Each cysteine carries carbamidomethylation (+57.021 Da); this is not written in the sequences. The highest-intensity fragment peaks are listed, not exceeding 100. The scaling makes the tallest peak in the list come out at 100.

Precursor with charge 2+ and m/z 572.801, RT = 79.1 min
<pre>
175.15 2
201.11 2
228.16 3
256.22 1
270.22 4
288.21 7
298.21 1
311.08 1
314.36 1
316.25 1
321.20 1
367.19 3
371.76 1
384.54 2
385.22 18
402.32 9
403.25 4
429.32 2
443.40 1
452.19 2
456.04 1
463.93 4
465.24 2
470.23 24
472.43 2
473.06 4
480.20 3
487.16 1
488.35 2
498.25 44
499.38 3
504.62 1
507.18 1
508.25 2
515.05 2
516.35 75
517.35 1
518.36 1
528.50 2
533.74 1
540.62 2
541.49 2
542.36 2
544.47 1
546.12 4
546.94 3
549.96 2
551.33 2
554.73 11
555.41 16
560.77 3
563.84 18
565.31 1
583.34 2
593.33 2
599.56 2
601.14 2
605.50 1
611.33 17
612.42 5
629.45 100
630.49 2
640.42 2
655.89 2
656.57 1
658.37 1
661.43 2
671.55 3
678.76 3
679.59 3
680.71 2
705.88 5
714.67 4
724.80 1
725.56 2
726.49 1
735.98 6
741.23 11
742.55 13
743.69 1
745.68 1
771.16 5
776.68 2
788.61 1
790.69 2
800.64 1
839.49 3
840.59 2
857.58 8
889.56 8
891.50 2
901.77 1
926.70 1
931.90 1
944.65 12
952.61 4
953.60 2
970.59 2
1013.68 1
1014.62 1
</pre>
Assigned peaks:
175.15: y1 +R
402.32: y3 +NL
629.45: y5 +IN
742.55: y6 +I
944.65: y8 +SD
403.25: b4
270.22: b3-H2O
385.22: b4-H2O
611.33: b6-H2O
952.61: b9-H2O
488.35: a5
498.25: b5-H2O or y4-H2O
516.35: y4 or b5
563.84: precursor-H2O²⁺
630.49: y5+i
743.69: y6+i
Shortlist:
* EASDIINNLR: 0.99
Formula: C47H81N15O18 | Calculated mass: 1143.5884 Da | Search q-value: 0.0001 | Source protein: HTH-type transcriptional regulator SarZ (sarZ, Q99RP3) | Protein positions: 126-135 | Measured neutral mass: 1143.587 Da

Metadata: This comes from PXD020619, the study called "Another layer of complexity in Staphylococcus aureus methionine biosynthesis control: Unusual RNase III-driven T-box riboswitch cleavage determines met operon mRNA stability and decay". The sample was sourced from Staphylococcus aureus subsp. aureus str. Newman. Protein digestion was performed with trypsin. Fragmentation = CID. The fragment scans are low resolution (about ±0.5 m/z).